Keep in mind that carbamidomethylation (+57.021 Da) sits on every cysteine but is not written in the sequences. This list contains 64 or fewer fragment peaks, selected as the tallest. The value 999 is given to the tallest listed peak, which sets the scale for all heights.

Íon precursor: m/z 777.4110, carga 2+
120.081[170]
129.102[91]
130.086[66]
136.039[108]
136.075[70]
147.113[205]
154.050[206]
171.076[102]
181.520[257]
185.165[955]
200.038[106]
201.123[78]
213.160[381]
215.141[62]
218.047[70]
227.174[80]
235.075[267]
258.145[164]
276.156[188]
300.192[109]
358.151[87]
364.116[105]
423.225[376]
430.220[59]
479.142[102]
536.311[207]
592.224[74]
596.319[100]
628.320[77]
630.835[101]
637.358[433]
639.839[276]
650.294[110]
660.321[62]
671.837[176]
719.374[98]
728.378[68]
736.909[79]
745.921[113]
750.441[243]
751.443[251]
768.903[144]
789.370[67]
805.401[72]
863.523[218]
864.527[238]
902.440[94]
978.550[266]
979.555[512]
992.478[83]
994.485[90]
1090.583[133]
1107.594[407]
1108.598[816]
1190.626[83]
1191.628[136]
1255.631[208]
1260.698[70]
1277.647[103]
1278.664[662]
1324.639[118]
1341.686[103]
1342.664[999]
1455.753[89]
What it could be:
- VLSM[+15.9949]EDLLTLFEK - very strong
PTMs: oxidation on M4; Precursor error: +1.0 ppm; Bond coverage: 11 of 12; Protein match: threonine--tRNA ligase (TGME49_300260, S8EWL8); Protein's organism: Toxoplasma gondii; Measured neutral mass: 1552.807 Da; Order taken from the database: V1-L2
Peak labels:
120.081[170] <immonium F>
129.102[91] <y1-18>
130.086[66] <y1-17>
136.039[108] <unassigned>
136.075[70] <unassigned>
147.113[205] <y1>
154.050[206] <unassigned>
171.076[102] <unassigned>
181.520[257] <unassigned>
185.165[955] <a2>
200.038[106] <unassigned>
201.123[78] <internal LS>
213.160[381] <b2>
215.141[62] <internal LT>
218.047[70] <unassigned>
227.174[80] <internal LL>
235.075[267] <internal SM[+15.9949]>
258.145[164] <y2-18>
276.156[188] <y2>
300.192[109] <b3>
358.151[87] <unassigned>
364.116[105] <internal SM[+15.9949]E>
423.225[376] <y3>
430.220[59] <unassigned>
479.142[102] <internal SM[+15.9949]ED>
536.311[207] <y4>
592.224[74] <unassigned>
596.319[100] <unassigned>
628.320[77] <unassigned>
630.835[101] <unassigned>
637.358[433] <y5>
639.839[276] <unassigned>
650.294[110] <unassigned>
660.321[62] <unassigned>
671.837[176] <unassigned>
719.374[98] <y12-17^2>
728.378[68] <unassigned>
736.909[79] <unassigned>
745.921[113] <unassigned>
750.441[243] <y6>
751.443[251] <unassigned>
768.903[144] <p-17^2>
789.370[67] <unassigned>
805.401[72] <unassigned>
863.523[218] <y7>
864.527[238] <y7 iso1>
902.440[94] <unassigned>
978.550[266] <y8>
979.555[512] <unassigned>
992.478[83] <unassigned>
994.485[90] <unassigned>
1090.583[133] <y9-17>
1107.594[407] <y9>
1108.598[816] <unassigned>
1190.626[83] <y10-64>
1191.628[136] <unassigned>
1255.631[208] <unassigned>
1260.698[70] <unassigned>
1277.647[103] <unassigned>
1278.664[662] <b11>
1324.639[118] <y11-17>
1341.686[103] <unassigned>
1342.664[999] <unassigned>
1455.753[89] <unassigned>

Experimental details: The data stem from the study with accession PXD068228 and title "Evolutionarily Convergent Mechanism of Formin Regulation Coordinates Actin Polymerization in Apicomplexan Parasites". Material from Toxoplasma gondii ME49 was analysed. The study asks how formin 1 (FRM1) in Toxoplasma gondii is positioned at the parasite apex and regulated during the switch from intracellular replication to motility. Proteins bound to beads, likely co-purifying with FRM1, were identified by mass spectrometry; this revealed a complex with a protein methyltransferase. The sample: strain: ME49; extract: in-gel tryptic digest. Proteins were digested with trypsin. The data come from Orbitrap Eclipse.